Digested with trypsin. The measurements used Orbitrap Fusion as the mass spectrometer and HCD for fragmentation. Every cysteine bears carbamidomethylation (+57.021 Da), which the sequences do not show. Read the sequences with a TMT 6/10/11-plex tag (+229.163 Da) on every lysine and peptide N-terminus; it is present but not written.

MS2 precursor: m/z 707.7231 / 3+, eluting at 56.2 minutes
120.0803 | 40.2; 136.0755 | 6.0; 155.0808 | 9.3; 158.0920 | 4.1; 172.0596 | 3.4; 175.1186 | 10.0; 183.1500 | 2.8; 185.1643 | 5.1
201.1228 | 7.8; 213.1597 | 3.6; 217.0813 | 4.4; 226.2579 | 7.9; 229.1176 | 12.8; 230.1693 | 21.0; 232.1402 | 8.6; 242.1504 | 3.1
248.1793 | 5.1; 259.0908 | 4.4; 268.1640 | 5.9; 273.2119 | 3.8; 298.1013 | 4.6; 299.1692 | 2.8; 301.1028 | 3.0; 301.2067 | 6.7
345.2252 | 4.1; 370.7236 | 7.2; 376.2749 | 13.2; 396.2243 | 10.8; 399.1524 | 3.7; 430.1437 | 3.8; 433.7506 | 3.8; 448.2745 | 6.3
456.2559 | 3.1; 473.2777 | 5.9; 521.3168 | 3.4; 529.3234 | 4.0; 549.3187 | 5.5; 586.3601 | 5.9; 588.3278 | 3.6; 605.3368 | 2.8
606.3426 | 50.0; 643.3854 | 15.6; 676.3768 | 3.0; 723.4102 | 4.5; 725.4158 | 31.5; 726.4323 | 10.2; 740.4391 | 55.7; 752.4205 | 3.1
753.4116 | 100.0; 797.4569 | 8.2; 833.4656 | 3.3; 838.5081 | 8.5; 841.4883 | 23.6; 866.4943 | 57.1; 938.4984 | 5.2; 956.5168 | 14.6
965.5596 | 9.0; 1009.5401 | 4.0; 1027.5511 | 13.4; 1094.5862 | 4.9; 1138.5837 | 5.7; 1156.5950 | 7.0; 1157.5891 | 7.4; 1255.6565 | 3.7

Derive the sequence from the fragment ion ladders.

The neutral mass of the precursor (m/z 707.7231, 3+) is 2120.147 Da.

y ions in order from the C-terminus, measured from water plus a proton (19.018):
y1 175.1186: +156.1008 = R
y2 232.1402: +57.0216 = G
y3 345.2252: +113.0850 = L/I
y4 473.2777: +128.0525 = Q
y5 586.3601: +113.0824 = L/I
y6 643.3854: +57.0253 = G
y7 740.4391: +97.0537 = P
y8 841.4883: +101.0492 = T
y9 956.5168: +115.0285 = D
y10 1027.5511: +71.0343 = A
y11 1156.5950: +129.0439 = E
y12 1255.6565: +99.0615 = V
MH+ minus the last y ion: 865.50 = a gap, not read here

b ions, from the N-terminus, starting at a proton (1.007):
b1 301.2067: +300.1994 = A with the terminal +229.16
b2 448.2745: +147.0678 = F
b3 549.3187: +101.0442 = T
b4 606.3426: +57.0239 = G
b5 753.4116: +147.0690 = F
b6 866.4943: +113.0827 = L/I
b7 965.5596: +99.0653 = V

The spectrum matches AFTGFIVEADTPGIQIGR, whose calculated mass is 2120.147 Da. These steps cannot tell L from I.

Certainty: firm
Ion assignments:
120.08: immonium F
155.08: internal PG
158.09: y1-NH3
175.12: y1
185.16: internal IV-CO
201.12: internal VE-CO
213.16: internal IV
217.08: internal DT
229.12: internal VE
230.17: cleaved tag
232.14: y2
242.15: internal IQ
268.16: internal PGI
273.21: a1
299.17: internal GIQ
301.21: b1
345.23: y3
370.72: y7(2+)
396.22: internal PGIQ
448.27: b2
456.26: y4-NH3
473.28: y4
549.32: b3
586.36: y5
588.33: b4-H2O
606.34: b4
643.39: y6
723.41: y7-NH3
725.42: a5
740.44: y7
753.41: b5
841.49: y8
866.49: b6
938.50: y9-H2O
956.52: y9
965.56: b7
1009.54: y10-H2O
1027.55: y10
1138.58: y11-H2O
1156.60: y11
1157.59: y11+i
1255.66: y12